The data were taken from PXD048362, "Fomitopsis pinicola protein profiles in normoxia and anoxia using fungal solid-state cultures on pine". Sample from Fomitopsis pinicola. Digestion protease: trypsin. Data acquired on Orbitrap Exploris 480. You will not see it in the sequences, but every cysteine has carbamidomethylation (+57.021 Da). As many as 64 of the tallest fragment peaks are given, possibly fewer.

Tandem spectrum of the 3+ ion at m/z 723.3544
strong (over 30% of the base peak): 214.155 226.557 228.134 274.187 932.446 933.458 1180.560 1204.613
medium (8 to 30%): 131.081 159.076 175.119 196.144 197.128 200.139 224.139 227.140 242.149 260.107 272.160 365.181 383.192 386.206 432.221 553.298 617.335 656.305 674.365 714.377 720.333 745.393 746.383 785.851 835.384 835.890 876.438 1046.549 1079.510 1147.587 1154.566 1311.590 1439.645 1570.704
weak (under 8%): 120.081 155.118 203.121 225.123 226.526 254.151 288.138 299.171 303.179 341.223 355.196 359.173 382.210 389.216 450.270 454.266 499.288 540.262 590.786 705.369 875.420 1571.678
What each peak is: F immonium 120.08, a(2) 131.08, b(2) 159.08, y(1) 175.12, internal LN-CO 200.14, internal LN 228.13, b(3)-H2O 254.15, internal MGA 260.11, b(3) 272.16, internal VMG 288.14, y(3) 303.18, internal VMGA 359.17, y(7)-NH3^2+ 365.18, b(4) 386.21, y(4) 432.22, b(5) 499.29, y(10)^2+ 540.26, y(11)^2+ 590.79, y(6) 617.34, y(12)^2+ 656.31, y(14)^2+ 720.33, y(7) 746.38, y(15)^2+ 785.85, y(16)^2+ 835.38, y(16)^2+ isotope 835.89, y(8) 875.42, y(9) 932.45, b(18)^2+ 933.46, y(10) 1079.51, y(11) 1180.56, y(12) 1311.59, y(14) 1439.65, y(15) 1570.70
Likeliest peptide: SALNIVMGAMTFGEEGKEGAR
Match probability: 99%
Mods: none
Monoisotopic mass: 2167.0402 Da
Matched intensity: 54%
Backbone bonds with an ion: 16 of 20
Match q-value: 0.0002
Protein match: NADP-dependent oxidoreductase domain-containing protein (FOMPIDRAFT_1124669, S8FCD8)
Order not fixed by the main ion series: S1-A2, G8-A9, G16-K17, G19-A20
Apparently also in the isolation window: QLGTLGMAWVDVR (2+), giving b(2) 242.15, y(2) 274.19, b(3) 299.17, y(3) 389.22, y(5) 674.37, y(7) 876.44, y(9) 1046.55, y(10) 1147.59, y(11) 1204.61